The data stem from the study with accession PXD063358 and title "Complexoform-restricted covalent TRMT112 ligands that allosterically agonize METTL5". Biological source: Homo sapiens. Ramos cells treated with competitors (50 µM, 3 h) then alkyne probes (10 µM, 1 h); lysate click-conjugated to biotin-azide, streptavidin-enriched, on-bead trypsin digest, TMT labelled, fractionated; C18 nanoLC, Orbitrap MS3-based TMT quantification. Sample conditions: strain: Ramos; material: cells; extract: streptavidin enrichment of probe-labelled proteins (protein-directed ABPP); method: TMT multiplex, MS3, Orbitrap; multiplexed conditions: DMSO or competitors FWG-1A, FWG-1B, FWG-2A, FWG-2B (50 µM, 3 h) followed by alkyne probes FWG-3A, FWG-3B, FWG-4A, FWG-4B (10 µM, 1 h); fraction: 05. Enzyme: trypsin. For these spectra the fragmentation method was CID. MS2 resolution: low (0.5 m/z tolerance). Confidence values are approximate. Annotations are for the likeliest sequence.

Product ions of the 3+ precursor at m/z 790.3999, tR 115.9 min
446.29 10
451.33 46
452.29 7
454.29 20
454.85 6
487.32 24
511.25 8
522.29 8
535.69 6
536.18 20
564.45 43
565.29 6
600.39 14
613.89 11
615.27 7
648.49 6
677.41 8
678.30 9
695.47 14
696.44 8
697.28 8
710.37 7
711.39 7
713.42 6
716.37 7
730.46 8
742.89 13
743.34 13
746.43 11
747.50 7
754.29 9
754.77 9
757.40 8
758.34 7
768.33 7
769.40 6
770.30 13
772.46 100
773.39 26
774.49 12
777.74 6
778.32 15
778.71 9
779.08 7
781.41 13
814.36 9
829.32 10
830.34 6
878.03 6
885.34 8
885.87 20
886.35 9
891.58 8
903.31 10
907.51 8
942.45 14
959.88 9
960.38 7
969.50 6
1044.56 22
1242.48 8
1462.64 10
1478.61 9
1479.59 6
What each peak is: y(1) at 451.33, y(2) at 564.45, y(5) at 907.51, y(5) 2+ at 454.29, y(8) 2+ at 613.89, y(9) 2+ at 678.30, y(10) 2+ at 742.89, y(11) 2+ at 778.32, y(13) 2+ at 878.03, b(6) at 615.27, b(7) at 743.34, b(8) at 814.36, b(9) at 885.34, b(12) at 1242.48, b(14) at 1462.64, b(17) 2+ at 903.31, b(18) 2+ at 959.88, y(1) iso1 at 452.29, y(2) iso1 at 565.29
Putative peptide: DVDDGLQAAEEVGYPVM[Oxidation]IK[TMTpro]
Chance of being right: 98%
PTMs: oxidation on M17 and a TMTpro tag on K19 | Chemical formula: C97[13C]7H166N22[15N]2O36S | Calculated mass: 2368.1793 Da | Precursor error: -0.6 ppm | Intensity explained: 32% | From protein: Acetyl-CoA carboxylase 1 (ACACA, Q13085) | Residues: 293-311 | Order not fixed by the main ion series: D1-L6, G13-Y14, P15-M17